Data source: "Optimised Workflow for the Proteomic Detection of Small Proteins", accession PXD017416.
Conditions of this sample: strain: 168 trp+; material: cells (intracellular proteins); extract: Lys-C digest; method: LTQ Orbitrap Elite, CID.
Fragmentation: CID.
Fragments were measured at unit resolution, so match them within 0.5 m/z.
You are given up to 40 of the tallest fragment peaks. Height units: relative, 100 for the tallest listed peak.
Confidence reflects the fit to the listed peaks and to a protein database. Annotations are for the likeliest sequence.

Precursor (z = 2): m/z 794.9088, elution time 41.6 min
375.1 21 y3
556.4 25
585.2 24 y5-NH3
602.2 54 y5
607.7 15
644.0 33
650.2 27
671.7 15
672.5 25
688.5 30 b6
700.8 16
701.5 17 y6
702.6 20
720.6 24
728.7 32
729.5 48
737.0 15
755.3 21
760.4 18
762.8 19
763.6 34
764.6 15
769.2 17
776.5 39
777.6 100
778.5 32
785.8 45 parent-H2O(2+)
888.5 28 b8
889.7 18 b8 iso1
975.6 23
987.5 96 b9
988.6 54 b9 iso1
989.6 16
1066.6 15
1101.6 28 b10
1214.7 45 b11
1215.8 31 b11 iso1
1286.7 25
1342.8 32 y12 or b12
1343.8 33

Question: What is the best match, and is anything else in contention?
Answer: M[+15.9949]VDGIRSLVNLQNN, probability 99%

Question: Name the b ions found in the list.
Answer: b6, b8, b9, b10 and b11.